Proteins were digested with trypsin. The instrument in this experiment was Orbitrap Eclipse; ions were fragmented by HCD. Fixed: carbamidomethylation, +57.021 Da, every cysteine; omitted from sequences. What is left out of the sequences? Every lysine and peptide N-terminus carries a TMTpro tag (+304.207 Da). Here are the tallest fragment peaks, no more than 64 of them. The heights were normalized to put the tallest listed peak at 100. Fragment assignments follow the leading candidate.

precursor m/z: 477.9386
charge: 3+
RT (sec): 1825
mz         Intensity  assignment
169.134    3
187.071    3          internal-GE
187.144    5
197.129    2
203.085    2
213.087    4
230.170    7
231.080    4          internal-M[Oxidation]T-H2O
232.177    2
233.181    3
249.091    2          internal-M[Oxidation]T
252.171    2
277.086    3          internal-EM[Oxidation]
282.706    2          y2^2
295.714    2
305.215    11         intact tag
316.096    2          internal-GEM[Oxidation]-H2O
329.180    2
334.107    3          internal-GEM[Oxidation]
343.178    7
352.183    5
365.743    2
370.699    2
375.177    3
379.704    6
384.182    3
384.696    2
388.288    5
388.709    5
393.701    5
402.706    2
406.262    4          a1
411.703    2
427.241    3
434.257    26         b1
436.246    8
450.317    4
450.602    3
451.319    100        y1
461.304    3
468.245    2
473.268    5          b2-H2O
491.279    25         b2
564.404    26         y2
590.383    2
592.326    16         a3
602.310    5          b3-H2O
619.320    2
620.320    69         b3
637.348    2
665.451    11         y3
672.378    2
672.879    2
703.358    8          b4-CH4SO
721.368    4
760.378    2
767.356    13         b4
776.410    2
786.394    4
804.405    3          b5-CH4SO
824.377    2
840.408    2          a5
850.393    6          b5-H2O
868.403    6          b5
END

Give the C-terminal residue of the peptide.
Lysine, symbol K.

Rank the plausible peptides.
EGEM[Oxidation]TLK - 99%

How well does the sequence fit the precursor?
The calculated m/z equals 477.9385; accordingly, the error equals +0.3 ppm.

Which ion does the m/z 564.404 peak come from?
The ion y2 accounts for m/z 564.404: the last 2 residues (LK), charge 1+.

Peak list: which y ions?
y1, y2 and y3.

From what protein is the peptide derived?
Proteasome subunit alpha type-4 (Psma4, Q9R1P0), residues 181 to 187.